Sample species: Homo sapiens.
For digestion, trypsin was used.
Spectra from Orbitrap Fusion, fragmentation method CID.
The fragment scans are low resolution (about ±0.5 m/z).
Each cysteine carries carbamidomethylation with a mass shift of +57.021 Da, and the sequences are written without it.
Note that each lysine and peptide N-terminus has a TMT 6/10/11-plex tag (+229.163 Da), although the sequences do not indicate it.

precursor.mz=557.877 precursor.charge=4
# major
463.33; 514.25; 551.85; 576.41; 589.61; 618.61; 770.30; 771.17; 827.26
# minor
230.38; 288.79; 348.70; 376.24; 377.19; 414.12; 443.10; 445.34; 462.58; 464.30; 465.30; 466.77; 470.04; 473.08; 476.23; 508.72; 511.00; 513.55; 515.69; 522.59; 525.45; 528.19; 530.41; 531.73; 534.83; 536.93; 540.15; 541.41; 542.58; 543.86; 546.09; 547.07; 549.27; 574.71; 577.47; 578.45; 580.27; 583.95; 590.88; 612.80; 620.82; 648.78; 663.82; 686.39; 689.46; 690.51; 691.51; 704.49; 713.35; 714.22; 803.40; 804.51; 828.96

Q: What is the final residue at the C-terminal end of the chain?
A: Lysine [K].

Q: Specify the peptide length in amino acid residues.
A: The peptide has 12 residues.

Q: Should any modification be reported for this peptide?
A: No.

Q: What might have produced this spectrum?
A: KKVPVSVNLLSK (confident)

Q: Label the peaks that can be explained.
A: 376.24 is y1 | 377.19 is y1 isotope | 463.33 is y2 | 464.30 is y2 isotope | 473.08 is b2++ | 476.23 is b7+++ | 514.25 is b8+++ | 522.59 is b3++ | 551.85 is b9+++ | 576.41 is y3 | 577.47 is y3 isotope | 589.61 is b10+++ | 618.61 is b11+++ | 689.46 is y4 | 690.51 is y4 isotope | 770.30 is b8++ | 803.40 is y5 | 804.51 is y5 isotope | 827.26 is b9++

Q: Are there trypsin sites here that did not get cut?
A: The chain stayed uncut after K1 and K2, which makes 2.

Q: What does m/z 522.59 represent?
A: m/z 522.59 is labelled b3++, which refers to the first 3 residues (KKV), charge 2+.

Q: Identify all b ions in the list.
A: b2, b3, b7, b8, b9, b10 and b11.

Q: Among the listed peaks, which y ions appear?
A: y1, y2, y3, y4 and y5.